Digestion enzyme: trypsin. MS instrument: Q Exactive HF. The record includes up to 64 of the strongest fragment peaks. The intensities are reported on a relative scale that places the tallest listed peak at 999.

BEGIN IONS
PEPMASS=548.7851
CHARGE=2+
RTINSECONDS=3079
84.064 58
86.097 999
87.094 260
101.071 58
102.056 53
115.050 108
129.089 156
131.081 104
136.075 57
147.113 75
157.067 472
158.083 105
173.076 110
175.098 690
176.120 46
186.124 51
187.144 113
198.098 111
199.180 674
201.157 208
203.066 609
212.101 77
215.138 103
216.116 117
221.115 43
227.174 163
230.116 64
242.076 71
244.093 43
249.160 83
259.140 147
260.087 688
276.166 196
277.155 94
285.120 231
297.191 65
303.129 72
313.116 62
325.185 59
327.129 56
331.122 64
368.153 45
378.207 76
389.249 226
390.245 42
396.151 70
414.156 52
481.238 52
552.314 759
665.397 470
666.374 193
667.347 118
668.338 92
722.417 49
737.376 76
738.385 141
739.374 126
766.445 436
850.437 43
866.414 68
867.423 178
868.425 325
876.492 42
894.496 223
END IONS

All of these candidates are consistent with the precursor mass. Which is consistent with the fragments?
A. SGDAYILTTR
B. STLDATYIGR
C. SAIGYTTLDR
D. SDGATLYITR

It is D, SDGATLYITR.

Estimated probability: 99%
Interpreted peaks: 86.097 imm. L/I; 136.075 imm. Y; 187.144 int(TL-CO); 203.066 b2; 215.138 int(TL); 242.076 b3-H2O; 244.093 int(DGA); 249.160 int(LY-CO); 259.140 y2-NH3; 260.087 b3; 276.166 y2; 277.155 int(LY); 303.129 a4; 313.116 b4-H2O; 331.122 b4; 389.249 y3; 552.314 y4; 665.397 y5; 766.445 y6; 876.492 y8-H2O; 894.496 y8